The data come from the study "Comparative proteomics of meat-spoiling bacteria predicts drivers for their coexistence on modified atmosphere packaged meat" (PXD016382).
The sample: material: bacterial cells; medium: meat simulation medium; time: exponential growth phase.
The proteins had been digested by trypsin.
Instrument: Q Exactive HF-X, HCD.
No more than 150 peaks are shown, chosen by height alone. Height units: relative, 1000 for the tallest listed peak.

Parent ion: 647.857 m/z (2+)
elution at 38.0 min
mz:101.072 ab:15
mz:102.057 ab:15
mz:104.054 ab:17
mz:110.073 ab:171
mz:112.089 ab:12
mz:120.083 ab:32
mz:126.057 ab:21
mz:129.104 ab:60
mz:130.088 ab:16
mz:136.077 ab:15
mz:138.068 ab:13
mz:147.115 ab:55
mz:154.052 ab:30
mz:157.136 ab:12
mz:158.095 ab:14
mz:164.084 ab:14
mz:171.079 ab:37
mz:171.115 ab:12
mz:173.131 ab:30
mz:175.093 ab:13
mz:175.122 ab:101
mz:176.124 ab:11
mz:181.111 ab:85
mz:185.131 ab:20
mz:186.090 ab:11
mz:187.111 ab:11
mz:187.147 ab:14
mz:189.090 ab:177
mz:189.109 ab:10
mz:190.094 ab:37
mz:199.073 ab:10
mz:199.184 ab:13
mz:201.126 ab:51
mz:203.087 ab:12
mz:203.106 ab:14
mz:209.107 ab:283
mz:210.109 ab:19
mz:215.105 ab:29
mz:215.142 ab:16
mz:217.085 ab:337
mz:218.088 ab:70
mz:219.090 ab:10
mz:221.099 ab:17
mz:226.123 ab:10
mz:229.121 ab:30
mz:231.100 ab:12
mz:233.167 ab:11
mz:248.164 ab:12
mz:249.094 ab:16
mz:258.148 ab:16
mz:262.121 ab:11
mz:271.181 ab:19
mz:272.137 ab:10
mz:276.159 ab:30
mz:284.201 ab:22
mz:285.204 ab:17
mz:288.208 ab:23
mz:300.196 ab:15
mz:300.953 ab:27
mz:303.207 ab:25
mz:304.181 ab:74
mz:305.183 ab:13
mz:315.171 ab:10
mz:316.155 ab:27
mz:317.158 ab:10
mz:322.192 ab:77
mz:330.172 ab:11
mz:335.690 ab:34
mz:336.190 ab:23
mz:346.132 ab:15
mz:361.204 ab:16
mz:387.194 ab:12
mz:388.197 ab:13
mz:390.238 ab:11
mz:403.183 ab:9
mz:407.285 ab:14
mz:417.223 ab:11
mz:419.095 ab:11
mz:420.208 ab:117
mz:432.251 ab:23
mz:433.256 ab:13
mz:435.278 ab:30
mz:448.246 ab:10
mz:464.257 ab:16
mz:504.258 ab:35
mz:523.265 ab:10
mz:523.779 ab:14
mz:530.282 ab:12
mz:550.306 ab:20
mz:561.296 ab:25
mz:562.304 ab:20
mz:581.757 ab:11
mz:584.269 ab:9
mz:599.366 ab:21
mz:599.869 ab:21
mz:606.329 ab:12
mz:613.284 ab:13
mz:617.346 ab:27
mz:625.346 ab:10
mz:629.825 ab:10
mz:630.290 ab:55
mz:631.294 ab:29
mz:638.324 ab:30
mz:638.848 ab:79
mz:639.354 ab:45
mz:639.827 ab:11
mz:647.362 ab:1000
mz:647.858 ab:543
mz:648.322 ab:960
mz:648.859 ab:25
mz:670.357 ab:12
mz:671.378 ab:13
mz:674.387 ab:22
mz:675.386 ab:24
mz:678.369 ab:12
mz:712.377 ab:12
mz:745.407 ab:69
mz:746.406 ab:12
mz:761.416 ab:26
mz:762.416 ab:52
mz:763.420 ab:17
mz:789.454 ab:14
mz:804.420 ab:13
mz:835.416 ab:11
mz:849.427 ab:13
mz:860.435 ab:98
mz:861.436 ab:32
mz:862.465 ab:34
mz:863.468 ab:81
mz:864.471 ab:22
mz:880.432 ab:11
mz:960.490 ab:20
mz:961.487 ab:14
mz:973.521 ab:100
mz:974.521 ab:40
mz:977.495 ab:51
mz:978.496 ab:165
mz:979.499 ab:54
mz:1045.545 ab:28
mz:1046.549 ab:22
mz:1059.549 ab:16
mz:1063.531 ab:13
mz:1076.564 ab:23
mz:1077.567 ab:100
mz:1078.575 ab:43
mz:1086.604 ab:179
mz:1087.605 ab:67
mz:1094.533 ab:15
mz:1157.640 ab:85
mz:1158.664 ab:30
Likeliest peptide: HALIDQLSGGQR
Confidence in the match: 99%
Competing matches: none
Modifications: none | Calculated monoisotopic mass: 1293.6789 Da | Share of listed intensity explained: 32% | Backbone bonds with an ion: 9 of 11 | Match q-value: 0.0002 | Taxon: Brochothrix thermosphacta | Observed mass: 1293.699 Da | Order taken from the database: G9-Q11
Identified fragments:
- imm Q, 101.072
- imm H, 110.073
- imm R-17, 112.089
- y1-17, 158.095
- y1, 175.122
- y1 iso1, 176.124
- a2, 181.111
- b2, 209.107
- b2 iso1, 210.109
- int(LSG), 258.148
- b3-18, 304.181
- b3-18 iso1, 305.183
- int(LSGG), 315.171
- b3, 322.192
- a4, 407.285
- y4, 417.223
- b4, 435.278
- y5, 504.258
- b5, 550.306
- y6, 617.346
- p-18^2, 638.848
- p-18^2 iso1, 639.354
- p^2, 647.858
- b6, 678.369
- y7, 745.407
- y7 iso1, 746.406
- y8, 860.435
- y8 iso1, 861.436
- y9, 973.521
- y9 iso1, 974.521
- y10, 1086.604
- y10 iso1, 1087.605
- y11, 1157.640
Probably mixed in: SEVDTSIEEGVK [z=2] - y1 147.115, b2 217.085, y3 303.207, b3 316.155, y4 432.251, y5 561.296, y6 674.387, y7 761.416, y8 862.465, y9 977.495, y10 1076.564